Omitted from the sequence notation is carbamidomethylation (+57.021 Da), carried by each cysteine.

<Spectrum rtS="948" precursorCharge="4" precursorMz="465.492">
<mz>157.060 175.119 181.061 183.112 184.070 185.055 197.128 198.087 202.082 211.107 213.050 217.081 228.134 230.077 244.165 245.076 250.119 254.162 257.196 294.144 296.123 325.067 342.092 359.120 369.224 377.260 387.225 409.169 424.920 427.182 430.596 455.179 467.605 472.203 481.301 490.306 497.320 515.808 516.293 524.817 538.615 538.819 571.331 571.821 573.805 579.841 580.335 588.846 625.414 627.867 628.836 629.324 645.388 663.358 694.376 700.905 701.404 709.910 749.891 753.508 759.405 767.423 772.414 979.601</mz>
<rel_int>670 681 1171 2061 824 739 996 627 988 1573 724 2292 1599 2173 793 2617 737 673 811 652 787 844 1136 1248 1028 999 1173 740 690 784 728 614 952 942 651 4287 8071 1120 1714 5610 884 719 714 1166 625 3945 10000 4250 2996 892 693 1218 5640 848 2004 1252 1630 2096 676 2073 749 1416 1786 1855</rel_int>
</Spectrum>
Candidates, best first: {"LNDELQS(ph)PEKKPRPK": 0.99}
Chemical formula: C77H132N23O28P
Calculated mass: 1857.9350 Da
Backbone bonds with an ion: 8 of 14
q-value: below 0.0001
From protein: 480-kDa ankyrinG (Ank3, W6PPR4)
Species: Mus musculus
Measured neutral mass: 1857.939 Da
Order taken from the database: L1-N2, D3-E4, L5-Q6, P8-E9, P12-R13, P14-K15
Fragment matches:
mz,ion
202.082,internal-ND-CO
211.107,b2-NH3
217.081,internal-DE-CO
228.134,b2
230.077,internal-ND
244.165,y2
245.076,internal-DE
254.162,internal-PR
257.196,internal-KK
359.120,internal-NDE
377.260,y6²⁺
455.179,b4-NH3
472.203,b4
481.301,y8-H2O²⁺
490.306,y8²⁺
497.320,y4
524.817,y9-H3PO4²⁺
573.805,y9²⁺
588.846,y10-H3PO4²⁺
625.414,y5
629.324,y10-NH3²⁺
645.388,y11-H3PO4²⁺
694.376,y11²⁺
709.910,y12-H3PO4²⁺
749.891,y12-H2O²⁺
753.508,y6
759.405,b13-H3PO4²⁺
767.423,y13-H3PO4²⁺
979.601,y8

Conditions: The sample was sourced from Mus musculus. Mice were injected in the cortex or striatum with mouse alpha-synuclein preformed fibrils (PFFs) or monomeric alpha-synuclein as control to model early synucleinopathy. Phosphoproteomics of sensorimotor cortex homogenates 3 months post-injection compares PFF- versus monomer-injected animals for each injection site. Peptides were generated by digestion with trypsin. MS/MS on Orbitrap Fusion Lumos, fragmentation by HCD.